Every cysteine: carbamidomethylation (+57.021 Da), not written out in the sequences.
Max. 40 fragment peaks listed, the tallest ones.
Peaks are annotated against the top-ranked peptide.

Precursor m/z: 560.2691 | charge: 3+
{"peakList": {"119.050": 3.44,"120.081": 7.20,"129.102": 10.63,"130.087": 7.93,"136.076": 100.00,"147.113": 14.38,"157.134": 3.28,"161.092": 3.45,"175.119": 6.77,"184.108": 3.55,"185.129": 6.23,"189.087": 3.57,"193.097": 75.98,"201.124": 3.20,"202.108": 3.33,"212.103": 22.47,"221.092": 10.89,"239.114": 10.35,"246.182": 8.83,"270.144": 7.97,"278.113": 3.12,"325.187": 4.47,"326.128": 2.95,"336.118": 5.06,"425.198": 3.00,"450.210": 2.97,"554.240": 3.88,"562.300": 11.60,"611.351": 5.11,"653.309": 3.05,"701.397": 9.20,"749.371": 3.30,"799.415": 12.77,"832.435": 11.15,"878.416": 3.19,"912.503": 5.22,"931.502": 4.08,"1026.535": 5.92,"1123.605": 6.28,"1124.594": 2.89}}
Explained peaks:
y1-18: 129.102
y1-17: 130.087
imm Y: 136.076
y1: 147.113
int. PN-28: 184.108
a2: 193.097
int. PN: 212.103
b2: 221.092
y2: 246.182
b3: 278.113
int. PNI: 325.187
int. GMH: 326.128
int. YGD: 336.118
int. GMHV: 425.198
y10^2+: 562.300
y5: 611.351
y7: 799.415
y8: 912.503
y9: 1026.535
Proposed sequence: GYGDYPNIGMHVEVK 99%
Molecular formula: C75H111N19O23S | Mass error: +2.0 ppm | Share of listed intensity explained: 74% | Bonds covered: 9 of 14 | Measured neutral mass: 1677.785 Da

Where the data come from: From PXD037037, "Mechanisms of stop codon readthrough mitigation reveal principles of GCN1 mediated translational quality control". Organisms in this study: Caenorhabditis elegans and Homo sapiens. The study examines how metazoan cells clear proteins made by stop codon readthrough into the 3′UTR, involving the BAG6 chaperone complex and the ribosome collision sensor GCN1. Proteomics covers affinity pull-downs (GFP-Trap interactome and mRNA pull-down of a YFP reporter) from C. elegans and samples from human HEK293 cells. Peptides were produced with trypsin as the protease. The instrument was Q Exactive HF, and the fragmentation method was HCD.